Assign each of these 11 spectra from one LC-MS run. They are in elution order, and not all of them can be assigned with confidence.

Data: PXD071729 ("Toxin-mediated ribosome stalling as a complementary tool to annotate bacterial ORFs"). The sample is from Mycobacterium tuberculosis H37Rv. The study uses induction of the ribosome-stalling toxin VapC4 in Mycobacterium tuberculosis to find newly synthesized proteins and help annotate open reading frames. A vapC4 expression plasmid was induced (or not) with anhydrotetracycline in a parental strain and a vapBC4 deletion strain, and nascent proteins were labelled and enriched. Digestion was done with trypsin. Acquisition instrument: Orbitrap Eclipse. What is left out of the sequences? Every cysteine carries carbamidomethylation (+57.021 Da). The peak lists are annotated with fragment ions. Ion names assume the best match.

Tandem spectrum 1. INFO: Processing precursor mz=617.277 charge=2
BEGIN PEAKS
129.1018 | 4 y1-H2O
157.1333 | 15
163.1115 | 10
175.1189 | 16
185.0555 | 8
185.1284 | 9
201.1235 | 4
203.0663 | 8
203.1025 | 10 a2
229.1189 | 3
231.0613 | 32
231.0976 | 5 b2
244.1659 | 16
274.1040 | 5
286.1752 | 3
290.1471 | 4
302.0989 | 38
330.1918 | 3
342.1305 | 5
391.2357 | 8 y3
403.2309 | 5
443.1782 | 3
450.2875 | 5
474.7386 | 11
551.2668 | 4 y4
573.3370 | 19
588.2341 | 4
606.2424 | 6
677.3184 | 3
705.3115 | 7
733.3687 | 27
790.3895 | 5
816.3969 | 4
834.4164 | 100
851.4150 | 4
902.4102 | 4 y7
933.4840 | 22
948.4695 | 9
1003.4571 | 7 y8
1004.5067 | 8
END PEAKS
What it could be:
* TETSTYCPFK (confidence 90%)
Further peaks fit a co-eluting peptide: DDAVTCGLIDR [z=2] - y1 175.1189, b2 231.0613, y2 290.1471, b3 302.0989, y3 403.2309, y5 573.3370, y6 733.3687, y7 834.4164, y8 933.4840

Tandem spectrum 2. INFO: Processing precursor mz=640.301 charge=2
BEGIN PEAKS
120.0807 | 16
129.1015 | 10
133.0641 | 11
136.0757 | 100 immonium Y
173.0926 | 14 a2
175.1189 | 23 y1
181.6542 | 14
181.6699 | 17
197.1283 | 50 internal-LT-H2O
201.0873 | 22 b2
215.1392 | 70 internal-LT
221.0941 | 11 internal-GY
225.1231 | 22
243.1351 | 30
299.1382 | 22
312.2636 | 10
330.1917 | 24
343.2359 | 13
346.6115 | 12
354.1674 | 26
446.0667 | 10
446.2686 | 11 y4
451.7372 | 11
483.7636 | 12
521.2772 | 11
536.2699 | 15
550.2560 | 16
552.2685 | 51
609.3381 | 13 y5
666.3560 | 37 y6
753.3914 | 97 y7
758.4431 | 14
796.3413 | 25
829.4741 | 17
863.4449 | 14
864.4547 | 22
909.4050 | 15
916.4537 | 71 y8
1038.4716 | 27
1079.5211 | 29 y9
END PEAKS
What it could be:
* EAYYSGYGLTR (confidence 99%)

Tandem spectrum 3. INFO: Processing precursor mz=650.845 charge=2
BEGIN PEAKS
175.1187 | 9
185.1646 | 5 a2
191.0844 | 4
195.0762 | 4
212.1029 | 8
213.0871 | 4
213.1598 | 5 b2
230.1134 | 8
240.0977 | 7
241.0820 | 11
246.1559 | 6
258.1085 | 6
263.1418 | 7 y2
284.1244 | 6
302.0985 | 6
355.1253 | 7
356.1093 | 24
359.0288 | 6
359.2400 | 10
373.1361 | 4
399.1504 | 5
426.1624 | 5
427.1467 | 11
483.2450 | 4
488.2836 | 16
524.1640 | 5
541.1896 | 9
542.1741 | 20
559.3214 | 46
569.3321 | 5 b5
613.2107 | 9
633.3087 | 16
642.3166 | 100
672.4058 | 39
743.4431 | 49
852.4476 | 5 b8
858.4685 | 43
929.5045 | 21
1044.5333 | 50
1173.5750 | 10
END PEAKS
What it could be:
* VLLDQPADVSML (confidence 90%)
Further peaks fit a co-eluting peptide: QEDADALAEIAR [z=2] - y1 175.1187, y2 246.1559, b2 258.1085, y3 359.2400, b3 373.1361, y4 488.2836, y5 559.3214, y6 672.4058, y7 743.4431, y8 858.4685, y9 929.5045, y10 1044.5333, y11 1173.5750

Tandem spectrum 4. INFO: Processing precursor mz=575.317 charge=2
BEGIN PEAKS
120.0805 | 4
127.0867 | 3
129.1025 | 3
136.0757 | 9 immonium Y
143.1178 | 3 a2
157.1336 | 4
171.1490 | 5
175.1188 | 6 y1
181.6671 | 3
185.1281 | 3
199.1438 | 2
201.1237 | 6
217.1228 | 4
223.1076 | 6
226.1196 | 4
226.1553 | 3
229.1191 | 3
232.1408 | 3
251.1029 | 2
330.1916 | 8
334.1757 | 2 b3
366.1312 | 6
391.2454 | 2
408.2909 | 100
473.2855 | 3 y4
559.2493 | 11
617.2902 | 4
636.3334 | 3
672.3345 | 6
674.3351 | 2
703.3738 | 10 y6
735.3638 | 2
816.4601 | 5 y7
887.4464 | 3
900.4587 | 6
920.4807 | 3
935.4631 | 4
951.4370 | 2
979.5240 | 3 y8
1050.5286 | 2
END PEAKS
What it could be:
* VAYITEGQLR (confidence 99%)

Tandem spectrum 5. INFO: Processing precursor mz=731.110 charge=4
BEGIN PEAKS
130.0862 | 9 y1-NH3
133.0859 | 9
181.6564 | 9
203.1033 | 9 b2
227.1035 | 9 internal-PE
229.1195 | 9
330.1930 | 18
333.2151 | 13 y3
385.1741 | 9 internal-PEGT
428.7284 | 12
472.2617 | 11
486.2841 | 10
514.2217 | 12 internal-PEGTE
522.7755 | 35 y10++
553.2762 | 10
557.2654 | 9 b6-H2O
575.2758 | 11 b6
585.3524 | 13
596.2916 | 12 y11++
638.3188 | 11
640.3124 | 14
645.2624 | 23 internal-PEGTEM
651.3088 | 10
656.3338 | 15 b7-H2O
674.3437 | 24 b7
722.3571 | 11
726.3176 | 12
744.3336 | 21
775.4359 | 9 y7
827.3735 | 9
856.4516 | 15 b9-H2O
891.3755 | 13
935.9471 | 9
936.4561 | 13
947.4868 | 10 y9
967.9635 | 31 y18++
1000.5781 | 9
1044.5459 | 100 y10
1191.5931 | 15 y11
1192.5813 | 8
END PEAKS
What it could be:
* TTDVTGVVTLPEGTEMVM(ox)PGDNTNISVK (confidence 85%)

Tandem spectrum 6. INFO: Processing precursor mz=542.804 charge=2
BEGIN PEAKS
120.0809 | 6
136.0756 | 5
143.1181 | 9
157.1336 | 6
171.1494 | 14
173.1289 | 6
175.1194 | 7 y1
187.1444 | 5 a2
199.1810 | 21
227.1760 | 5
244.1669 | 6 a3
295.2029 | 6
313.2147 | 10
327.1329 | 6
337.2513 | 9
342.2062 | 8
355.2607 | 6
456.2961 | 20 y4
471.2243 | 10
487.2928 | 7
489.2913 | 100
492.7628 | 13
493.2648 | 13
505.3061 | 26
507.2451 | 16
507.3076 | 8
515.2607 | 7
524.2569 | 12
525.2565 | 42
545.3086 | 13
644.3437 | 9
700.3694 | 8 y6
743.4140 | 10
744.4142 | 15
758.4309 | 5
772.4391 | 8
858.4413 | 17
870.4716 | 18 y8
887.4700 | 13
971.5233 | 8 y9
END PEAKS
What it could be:
* ITGIEDPALR (confidence 90%)

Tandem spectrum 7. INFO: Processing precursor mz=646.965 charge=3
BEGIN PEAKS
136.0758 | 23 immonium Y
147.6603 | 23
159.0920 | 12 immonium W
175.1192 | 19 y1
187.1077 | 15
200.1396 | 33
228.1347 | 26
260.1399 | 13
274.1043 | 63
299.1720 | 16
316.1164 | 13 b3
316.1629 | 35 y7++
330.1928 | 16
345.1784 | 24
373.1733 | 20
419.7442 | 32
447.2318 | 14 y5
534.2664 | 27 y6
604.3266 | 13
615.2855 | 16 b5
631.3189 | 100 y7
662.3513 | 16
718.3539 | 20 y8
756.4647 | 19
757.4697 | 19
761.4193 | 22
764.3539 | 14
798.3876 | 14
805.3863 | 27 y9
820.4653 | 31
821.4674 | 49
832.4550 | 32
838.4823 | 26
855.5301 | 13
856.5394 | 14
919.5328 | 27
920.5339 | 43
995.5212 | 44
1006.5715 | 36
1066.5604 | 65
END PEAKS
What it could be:
* ADEWLLYDQSSPSASGGR (confidence 90%)
Further peaks fit a co-eluting peptide: NIAYAVATESVR [z=2] - b2 228.1347, b3 299.1720, y6 662.3513, y7 761.4193, y8 832.4550, y9 995.5212, y10 1066.5604

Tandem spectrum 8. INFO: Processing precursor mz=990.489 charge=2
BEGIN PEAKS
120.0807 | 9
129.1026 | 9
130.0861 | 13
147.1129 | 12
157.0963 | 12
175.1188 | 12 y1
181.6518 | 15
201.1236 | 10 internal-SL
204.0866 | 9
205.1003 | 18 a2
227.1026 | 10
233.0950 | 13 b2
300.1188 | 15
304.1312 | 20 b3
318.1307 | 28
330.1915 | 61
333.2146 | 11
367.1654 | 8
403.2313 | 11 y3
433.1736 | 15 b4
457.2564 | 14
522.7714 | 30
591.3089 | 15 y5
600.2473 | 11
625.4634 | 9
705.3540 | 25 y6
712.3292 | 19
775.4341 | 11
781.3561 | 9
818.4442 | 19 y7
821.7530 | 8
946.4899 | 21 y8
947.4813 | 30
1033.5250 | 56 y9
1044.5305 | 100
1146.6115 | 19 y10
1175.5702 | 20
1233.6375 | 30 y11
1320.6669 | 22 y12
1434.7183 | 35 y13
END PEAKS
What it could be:
* TMAELNSSLSQLNSTVER (confidence 99%)

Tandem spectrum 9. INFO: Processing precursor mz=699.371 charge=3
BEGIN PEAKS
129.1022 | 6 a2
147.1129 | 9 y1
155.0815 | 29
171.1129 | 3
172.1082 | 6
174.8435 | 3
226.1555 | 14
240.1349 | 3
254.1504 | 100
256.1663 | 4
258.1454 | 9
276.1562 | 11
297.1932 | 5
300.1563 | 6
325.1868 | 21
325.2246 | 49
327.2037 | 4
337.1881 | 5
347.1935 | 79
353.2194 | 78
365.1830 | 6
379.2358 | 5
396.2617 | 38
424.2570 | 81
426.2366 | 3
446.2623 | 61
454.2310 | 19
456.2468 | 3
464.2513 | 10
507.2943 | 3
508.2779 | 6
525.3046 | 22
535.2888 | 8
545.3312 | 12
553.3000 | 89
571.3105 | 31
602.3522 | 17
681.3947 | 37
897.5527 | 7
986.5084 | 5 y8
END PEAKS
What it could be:
* VGAALPSPGVNFPNVQQCIK (confidence 60%)

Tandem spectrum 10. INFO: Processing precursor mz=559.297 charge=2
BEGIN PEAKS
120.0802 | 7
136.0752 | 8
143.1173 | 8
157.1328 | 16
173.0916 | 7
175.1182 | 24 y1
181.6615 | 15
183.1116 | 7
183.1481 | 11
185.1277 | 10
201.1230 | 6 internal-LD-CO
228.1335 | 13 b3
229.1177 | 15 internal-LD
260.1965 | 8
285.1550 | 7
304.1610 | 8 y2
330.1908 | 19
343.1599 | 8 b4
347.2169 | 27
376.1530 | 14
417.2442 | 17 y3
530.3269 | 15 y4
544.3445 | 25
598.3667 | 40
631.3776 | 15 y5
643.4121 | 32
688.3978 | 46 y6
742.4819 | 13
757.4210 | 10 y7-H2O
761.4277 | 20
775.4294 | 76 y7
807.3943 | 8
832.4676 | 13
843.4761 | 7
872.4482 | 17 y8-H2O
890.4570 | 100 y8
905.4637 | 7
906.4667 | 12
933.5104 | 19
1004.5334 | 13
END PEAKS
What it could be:
* GGLDSGTLLER (confidence 99%)

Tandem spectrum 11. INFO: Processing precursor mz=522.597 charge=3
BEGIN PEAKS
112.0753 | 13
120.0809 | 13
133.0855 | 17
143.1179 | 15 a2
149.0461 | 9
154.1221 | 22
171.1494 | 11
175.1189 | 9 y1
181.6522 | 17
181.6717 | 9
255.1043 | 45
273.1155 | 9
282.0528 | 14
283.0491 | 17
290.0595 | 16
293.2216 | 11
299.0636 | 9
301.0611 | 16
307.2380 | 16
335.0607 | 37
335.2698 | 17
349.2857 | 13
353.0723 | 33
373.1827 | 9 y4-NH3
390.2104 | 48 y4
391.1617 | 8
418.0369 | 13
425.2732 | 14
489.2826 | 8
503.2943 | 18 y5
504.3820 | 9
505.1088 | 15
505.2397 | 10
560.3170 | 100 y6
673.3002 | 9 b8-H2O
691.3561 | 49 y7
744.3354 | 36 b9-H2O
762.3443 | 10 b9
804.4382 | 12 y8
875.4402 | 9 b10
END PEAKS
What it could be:
* GIM(ox)SGAGTALMGIGSAR (confidence 90%)